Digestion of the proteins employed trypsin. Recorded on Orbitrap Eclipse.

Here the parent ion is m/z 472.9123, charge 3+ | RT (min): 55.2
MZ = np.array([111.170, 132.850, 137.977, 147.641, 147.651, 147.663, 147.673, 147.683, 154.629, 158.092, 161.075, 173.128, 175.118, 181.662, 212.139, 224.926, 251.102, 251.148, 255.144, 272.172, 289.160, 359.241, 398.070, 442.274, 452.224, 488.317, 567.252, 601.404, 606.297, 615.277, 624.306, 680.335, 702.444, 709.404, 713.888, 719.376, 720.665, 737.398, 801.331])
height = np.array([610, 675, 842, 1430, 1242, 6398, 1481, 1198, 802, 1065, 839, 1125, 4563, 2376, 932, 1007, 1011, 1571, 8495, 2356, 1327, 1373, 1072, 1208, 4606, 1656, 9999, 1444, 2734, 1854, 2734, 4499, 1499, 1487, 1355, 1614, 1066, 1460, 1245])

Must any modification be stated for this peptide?
No, none.

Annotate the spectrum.
158.09 -> y(1)-NH3+ | 175.12 -> y(1)+ | 251.15 -> b(2)+ | 289.16 -> y(2)+ | 452.22 -> y(3)+ | 567.25 -> y(4)+ | 606.30 -> b(7)-H2O+ | 624.31 -> b(7)+ | 680.34 -> y(5)+ | 719.38 -> b(8)-H2O+ | 737.40 -> b(8)+

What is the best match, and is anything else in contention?
IHGATGSLIDYNR - 0.99

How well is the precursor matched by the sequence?
With a calculated m/z of 472.9125, the error comes to -0.5 ppm.

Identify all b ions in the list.
b2, b7 and b8.

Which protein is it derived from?
Aspartyl/glutamyl-tRNA(Asn/Gln) amidotransferase subunit B (gatB, P9WN61), residues 163 to 175.